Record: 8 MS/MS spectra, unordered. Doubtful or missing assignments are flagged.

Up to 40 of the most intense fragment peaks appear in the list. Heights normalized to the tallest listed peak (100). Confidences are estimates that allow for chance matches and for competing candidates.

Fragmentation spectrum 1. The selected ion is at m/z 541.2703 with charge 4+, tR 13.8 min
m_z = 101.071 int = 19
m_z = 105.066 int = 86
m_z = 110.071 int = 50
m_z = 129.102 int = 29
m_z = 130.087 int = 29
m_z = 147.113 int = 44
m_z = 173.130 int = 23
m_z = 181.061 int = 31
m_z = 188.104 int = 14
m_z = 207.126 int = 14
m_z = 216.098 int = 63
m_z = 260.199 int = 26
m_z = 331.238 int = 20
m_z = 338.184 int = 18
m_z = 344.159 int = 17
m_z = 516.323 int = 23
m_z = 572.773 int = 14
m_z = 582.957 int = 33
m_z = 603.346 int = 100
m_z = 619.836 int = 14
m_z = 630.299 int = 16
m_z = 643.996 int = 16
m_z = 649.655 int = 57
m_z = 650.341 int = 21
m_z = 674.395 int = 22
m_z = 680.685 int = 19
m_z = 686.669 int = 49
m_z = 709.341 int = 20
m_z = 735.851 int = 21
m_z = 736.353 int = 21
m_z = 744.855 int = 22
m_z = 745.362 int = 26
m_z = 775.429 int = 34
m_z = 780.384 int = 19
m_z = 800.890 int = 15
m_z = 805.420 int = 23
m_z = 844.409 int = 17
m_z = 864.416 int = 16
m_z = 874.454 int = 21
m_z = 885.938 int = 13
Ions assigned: 147.11 is y1, 260.20 is y2, 331.24 is y3, 516.32 is y5, 603.35 is y6, 674.40 is y7, 775.43 is y8, 619.84 is y12++, 805.42 is y15++, 582.96 is y16+++, 649.66 is y18+++, 216.10 is b2, 630.30 is b11++, 744.86 is b13++, 780.38 is b14++, 129.10 is y1-H2O, 130.09 is y1-NH3, 735.85 is b13-H2O++, 188.10 is a2, 338.18 is int(SLH), 344.16 is int(ASGQ), 101.07 is imm(Q), 110.07 is imm(H), 736.35 is b13-H2O++ isotope, 745.36 is b13++ isotope
Leading candidate: SQSLHDQQPHTQTASGQALK [99%]

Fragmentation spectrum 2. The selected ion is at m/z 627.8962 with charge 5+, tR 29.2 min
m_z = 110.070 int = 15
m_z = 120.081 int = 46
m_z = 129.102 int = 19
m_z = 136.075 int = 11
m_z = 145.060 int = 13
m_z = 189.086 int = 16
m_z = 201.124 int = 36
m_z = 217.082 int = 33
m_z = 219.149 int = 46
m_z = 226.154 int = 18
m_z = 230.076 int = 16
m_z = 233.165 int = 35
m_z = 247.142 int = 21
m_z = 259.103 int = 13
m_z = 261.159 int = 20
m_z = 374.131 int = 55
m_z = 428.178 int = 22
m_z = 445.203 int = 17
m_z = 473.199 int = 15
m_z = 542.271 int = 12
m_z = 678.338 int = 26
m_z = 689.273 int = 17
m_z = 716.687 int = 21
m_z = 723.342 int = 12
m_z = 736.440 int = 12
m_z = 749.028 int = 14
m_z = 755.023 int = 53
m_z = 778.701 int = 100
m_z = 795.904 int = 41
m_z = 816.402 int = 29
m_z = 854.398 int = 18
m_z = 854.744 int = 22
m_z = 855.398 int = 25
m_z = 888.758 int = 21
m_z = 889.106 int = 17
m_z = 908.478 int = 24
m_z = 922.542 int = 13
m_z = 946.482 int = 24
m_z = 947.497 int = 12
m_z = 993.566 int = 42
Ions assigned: 946.48 is y8, 542.27 is y9++, 795.90 is y14++, 908.48 is y16++, 678.34 is y18+++, 716.69 is y19+++, 755.02 is y20+++, 778.70 is y21+++, 816.40 is y22+++, 854.74 is y23+++, 145.06 is b2, 259.10 is b3, 374.13 is b4, 473.20 is b5, 689.27 is b7, 445.20 is a5, 189.09 is int(TD-CO), 201.12 is int(VT), 217.08 is int(TD), 226.15 is int(PK), 230.08 is int(ND), 110.07 is imm(H), 136.08 is imm(Y)
Leading candidate: SGNDVTDIADDGC(cam)PKPPEIAHGYVEHSVR [99%]

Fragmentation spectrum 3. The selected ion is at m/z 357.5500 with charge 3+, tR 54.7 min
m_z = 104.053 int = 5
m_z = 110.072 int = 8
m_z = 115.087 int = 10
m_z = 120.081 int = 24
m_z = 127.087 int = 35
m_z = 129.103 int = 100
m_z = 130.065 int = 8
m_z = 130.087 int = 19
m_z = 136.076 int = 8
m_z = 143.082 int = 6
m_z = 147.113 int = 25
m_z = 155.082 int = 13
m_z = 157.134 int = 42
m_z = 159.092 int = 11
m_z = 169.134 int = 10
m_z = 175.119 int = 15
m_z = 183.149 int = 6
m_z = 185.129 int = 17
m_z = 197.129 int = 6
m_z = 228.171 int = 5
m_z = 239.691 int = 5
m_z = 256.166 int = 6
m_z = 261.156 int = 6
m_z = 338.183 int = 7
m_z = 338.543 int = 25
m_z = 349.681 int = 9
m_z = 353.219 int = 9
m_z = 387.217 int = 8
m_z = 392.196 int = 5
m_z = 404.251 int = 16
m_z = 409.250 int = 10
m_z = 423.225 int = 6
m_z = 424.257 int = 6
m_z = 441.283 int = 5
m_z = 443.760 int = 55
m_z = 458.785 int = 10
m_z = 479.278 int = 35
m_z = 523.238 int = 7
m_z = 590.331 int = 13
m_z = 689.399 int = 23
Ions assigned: 147.11 is y1, 404.25 is y4, 590.33 is y5, 689.40 is y6, 409.25 is y7++, 458.79 is y8++, 338.54 is y9+++, 155.08 is b2, 129.10 is y1-H2O, 130.09 is y1-NH3, 127.09 is a2, 159.09 is imm(W)
Leading candidate: GPVKVWGSIK [99%]

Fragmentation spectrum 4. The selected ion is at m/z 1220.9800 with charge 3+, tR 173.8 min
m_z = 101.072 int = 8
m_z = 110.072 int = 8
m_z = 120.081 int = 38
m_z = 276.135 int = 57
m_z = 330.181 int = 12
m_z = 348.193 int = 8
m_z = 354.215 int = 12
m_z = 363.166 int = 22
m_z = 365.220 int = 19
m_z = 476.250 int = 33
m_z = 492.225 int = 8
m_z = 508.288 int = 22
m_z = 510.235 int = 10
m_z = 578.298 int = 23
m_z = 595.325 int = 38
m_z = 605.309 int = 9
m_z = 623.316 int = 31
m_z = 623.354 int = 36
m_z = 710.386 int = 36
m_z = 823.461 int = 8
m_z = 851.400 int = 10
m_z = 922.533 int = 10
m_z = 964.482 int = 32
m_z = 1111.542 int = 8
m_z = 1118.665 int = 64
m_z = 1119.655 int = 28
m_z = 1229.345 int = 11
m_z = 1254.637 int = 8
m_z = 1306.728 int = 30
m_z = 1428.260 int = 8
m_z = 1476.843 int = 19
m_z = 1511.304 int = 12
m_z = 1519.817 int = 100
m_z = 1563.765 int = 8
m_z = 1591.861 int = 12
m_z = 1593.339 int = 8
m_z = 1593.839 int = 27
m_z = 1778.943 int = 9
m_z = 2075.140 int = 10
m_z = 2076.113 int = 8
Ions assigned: 623.35 is y6, 710.39 is y7, 823.46 is y8, 922.53 is y9, 1118.67 is y11, 1306.73 is y13, 1476.84 is y15, 1591.86 is y16, 2075.14 is y21, 1593.34 is y32++, 348.19 is b3, 476.25 is b4, 623.32 is b5, 1519.82 is b30++, 354.22 is y3-H2O, 330.18 is b3-H2O, 605.31 is b5-H2O, 1511.30 is b30-NH3++, 595.33 is a5, 276.14 is int(FQ), 363.17 is int(SFQ), 508.29 is int(PGPQK), 510.24 is int(SFQF), 101.07 is imm(Q), 110.07 is imm(H), 120.08 is imm(F), 1593.84 is y32++ isotope
Leading candidate: LSFQFPSSGSAQVHIPSISVDGLSTPVVLSPGPQKP [90%]

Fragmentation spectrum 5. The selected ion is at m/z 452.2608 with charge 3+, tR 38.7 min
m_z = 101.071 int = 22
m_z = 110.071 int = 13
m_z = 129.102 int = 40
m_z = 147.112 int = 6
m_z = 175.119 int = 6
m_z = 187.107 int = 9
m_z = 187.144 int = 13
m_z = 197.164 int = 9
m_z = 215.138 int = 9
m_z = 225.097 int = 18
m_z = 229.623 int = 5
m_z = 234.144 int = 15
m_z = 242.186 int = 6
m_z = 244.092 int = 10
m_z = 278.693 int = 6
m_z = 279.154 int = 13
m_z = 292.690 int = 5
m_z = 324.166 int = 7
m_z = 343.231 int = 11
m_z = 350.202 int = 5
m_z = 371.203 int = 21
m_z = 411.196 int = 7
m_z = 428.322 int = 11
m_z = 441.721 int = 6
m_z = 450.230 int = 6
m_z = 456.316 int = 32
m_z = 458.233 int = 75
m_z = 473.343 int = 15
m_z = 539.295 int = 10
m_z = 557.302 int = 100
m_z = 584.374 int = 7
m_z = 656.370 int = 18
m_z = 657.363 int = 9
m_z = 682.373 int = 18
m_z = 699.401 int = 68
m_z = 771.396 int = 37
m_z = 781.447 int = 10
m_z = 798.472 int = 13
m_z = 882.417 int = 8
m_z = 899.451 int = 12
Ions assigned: 147.11 is y1, 234.14 is y2, 371.20 is y3, 458.23 is y4, 229.62 is y4++, 557.30 is y5, 279.15 is y5++, 656.37 is y6, 771.40 is y7, 899.45 is y8, 450.23 is y8++, 242.19 is b2, 343.23 is b3, 456.32 is b4, 584.37 is b5, 292.69 is b5++, 699.40 is b6, 350.20 is b6++, 798.47 is b7, 129.10 is y1-H2O, 539.30 is y5-H2O, 441.72 is y8-NH3++, 682.37 is b6-NH3, 781.45 is b7-NH3, 428.32 is a4, 187.11 is int(VS), 187.14 is int(IT-CO), 215.14 is int(IT), 225.10 is int(SH), 244.09 is int(QD), 324.17 is int(VSH), 411.20 is int(VSHS), 101.07 is imm(Q), 110.07 is imm(H)
Leading candidate: KITLQDVVSHSK [99%]

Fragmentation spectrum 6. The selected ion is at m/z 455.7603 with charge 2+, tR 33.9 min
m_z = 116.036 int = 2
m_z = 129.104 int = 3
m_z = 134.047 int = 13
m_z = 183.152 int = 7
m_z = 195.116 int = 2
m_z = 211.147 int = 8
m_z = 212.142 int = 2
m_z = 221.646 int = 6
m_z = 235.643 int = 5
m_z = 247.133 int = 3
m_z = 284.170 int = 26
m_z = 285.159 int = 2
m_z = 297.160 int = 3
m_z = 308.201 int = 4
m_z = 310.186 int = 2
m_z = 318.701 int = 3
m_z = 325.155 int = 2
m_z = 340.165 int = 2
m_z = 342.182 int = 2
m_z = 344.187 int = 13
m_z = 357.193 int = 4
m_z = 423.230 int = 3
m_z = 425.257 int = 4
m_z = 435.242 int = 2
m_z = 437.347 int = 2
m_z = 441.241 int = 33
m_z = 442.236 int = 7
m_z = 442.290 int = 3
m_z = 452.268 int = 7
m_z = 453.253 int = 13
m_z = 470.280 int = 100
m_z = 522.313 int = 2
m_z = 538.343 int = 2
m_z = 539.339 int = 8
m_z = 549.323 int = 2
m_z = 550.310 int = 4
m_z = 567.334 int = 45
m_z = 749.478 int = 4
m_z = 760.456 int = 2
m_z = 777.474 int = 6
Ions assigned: no ion series assigned
Leading candidate: N(deam)MPPILPK [35%] / NMPPILPK picked at isotope +1 [20%]
Deamidation and a 13C precursor both add about 1 Da.

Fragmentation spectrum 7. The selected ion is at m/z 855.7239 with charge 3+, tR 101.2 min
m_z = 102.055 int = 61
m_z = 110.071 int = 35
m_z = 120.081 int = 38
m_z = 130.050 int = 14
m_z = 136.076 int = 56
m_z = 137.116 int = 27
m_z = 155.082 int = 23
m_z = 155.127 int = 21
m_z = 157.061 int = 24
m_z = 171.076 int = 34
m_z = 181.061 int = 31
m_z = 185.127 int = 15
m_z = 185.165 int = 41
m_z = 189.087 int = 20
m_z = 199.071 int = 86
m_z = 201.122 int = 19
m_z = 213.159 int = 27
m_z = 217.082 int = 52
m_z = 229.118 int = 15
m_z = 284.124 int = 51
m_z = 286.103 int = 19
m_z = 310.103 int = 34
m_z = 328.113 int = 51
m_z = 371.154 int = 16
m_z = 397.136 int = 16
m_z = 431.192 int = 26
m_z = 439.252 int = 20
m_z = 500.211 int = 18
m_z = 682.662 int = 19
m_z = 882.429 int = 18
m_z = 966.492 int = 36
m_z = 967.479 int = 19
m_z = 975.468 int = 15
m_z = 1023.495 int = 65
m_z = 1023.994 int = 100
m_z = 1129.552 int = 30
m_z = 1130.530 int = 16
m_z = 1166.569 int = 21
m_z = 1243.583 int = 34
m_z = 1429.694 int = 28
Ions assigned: 1129.55 is y10, 1243.58 is y11, 1429.69 is y13, 1023.50 is y19++, 217.08 is b2, 199.07 is b2-H2O, 328.11 is b3-H2O, 102.06 is a1, 189.09 is a2, 284.12 is int(PGE), 371.15 is int(SPGE), 431.19 is int(PGEF), 120.08 is imm(F), 1023.99 is y19++ isotope
Leading candidate: ESESSPGEFSVSVNN(deam)RAQRGPC(cam)LG [30%] / ESESSPGEFSVSVNNRAQ(deam)RGPC(cam)LG [15%] / ESESSPGEFSVSVN(deam)NRAQRGPC(cam)LG [10%]
The peaks do not settle the modification site.

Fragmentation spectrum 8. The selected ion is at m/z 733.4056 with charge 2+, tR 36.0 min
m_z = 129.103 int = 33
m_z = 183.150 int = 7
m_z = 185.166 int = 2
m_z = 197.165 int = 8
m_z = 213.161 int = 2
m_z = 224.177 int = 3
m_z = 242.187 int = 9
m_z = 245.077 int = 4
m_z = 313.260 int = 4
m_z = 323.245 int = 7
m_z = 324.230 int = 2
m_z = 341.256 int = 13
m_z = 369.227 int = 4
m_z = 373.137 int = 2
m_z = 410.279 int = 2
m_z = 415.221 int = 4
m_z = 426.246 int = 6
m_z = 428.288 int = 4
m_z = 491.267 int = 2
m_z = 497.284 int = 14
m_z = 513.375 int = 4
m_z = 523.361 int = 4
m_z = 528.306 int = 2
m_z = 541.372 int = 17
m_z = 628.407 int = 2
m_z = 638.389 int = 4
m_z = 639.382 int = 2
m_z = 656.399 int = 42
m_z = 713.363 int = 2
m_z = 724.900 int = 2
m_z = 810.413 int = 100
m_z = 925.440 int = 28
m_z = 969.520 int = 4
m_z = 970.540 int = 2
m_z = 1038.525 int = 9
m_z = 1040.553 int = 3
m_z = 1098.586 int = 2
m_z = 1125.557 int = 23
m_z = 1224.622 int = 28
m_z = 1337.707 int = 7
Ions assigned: 369.23 is y3, 426.25 is y4, 497.28 is y5, 713.36 is y7, 810.41 is y8, 925.44 is y9, 1038.53 is y10, 1125.56 is y11, 1224.62 is y12, 1337.71 is y13, 242.19 is b2, 341.26 is b3, 428.29 is b4, 541.37 is b5, 656.40 is b6, 969.52 is b9, 224.18 is b2-H2O, 323.25 is b3-H2O, 324.23 is b3-NH3, 410.28 is b4-H2O, 523.36 is b5-H2O, 638.39 is b6-H2O, 313.26 is a3, 513.38 is a5, 628.41 is a6, 185.17 is int(IV-CO), 213.16 is int(IV), 415.22 is int(VSLD)
Leading candidate: KIVSLDPSEAGPPR [99%]

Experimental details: The sample was taken from Homo sapiens. These are HCD spectra.